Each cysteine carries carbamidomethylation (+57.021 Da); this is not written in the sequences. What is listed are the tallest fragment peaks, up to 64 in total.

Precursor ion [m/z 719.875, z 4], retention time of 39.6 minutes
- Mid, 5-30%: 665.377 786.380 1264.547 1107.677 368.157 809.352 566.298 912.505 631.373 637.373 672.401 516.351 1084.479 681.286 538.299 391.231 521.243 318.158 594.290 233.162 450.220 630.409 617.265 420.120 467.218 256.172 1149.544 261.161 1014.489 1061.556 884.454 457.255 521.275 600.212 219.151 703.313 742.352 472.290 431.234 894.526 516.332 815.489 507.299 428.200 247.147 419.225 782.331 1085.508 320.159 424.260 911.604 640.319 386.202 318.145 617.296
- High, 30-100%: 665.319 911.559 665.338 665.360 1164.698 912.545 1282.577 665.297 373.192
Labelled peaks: 516.351: y5; 911.559: y9; 1107.677: y11 +PV; 1164.698: y12 +G; 419.225: b4; 566.298: b5 +F; 665.360: b6 +V; 1084.479: b10; 1282.577: b12 +PT; 894.526: y9-NH3; 1264.547: b12-H2O; 391.231: a4; 538.299: a5; 318.145: int IM[Oxidation]G; 320.159: int VGY; 368.157: int GYF
Top candidate: VVGYFVSGCDPTIM[Oxidation]GIGPVPAINGALKK - 90%
Mods: oxidation on M14 | Formula: C130H210N32O37S2 | Theoretical neutral mass: 2875.4976 Da | Share of listed intensity explained: 31% | Backbone bonds with an ion: 9 of 27 | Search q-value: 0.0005 | Protein: 3-ketoacyl-CoA thiolase, mitochondrial (Acaa2, Q8BWT1) | Location: 279-306 | Species: Mus musculus | Observed mass: 2875.471 Da | Order not fixed by the main ion series: V1-Y4, S7-D10, P11-T12, I13-I16, P18-V19, P20-N23, G24-K28

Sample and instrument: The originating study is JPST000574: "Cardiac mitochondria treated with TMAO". The analysed material came from Mus musculus. The study asks whether trimethylamine N-oxide (TMAO), elevated when brown adipose tissue fails in heart failure, impairs cardiac mitochondria. Cardiac mitochondrial fractions from wild-type mice infused with TMAO or PBS were separated by SDS-PAGE; each lane was cut into 7 gel sections and each section digested and injected in duplicate. The sample: run type: fraction series; material: cardiac mitochondria; extract: SDS-PAGE in-gel tryptic digest. Protease used: trypsin. These spectra were measured on TripleTOF 5600.